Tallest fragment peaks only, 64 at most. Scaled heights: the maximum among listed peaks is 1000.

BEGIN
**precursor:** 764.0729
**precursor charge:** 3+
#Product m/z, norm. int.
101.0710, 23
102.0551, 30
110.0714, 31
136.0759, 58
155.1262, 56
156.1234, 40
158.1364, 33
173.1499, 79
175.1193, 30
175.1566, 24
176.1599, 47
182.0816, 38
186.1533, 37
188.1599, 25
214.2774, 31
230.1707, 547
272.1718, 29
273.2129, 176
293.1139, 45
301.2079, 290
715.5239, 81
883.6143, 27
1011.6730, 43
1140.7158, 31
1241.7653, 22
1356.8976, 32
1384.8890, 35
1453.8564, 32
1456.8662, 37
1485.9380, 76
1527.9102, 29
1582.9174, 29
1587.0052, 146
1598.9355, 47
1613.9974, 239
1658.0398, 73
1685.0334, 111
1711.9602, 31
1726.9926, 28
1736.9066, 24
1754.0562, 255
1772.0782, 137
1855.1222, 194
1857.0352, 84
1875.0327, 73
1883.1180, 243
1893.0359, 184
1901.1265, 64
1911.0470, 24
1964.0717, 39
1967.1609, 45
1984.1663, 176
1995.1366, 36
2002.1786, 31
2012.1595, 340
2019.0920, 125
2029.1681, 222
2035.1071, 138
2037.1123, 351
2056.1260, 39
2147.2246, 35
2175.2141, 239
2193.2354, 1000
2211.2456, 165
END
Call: [TMT6plex]-APSGGK[TMT6plex]K[TMT6plex]ATQAS[Phospho]QEY (confidence 0.98)
Chemical formula: C88[13C]12H164N22[15N]3O33P
Mass error: -0.3 ppm
Order not shown by the fragments: P2-A8, S12-E14
Fragment assignments:
101.07,imm Q
102.06,imm E
136.08,imm Y
182.08,y(1)
230.17,whole tag
273.21,a(1)
293.11,y(2)-H2O
301.21,b(1)
1356.90,a(8)
1384.89,b(8)
1485.94,b(9)
1614.00,b(10)
1685.03,b(11)
1754.06,b(12)-H3PO4

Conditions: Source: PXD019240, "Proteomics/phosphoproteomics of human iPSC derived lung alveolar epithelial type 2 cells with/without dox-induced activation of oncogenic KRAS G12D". The sample was sourced from Homo sapiens. Sample conditions: strain: iPSC line with NKX2-1 GFP and SFTPC tdTomato reporters; material: iPSC-derived alveolar epithelial type 2 cells; genotype: doxycycline-inducible KRAS G12D in AAVS1; extract: phosphopeptide enrichment; tmt mix: doxycycline vs vehicle. Enzyme used for proteolysis: trypsin. The spectra were recorded on Q Exactive HF-X. These are deconvoluted peaks, so an ion of higher charge, the precursor included, can appear at its 1+ m/z.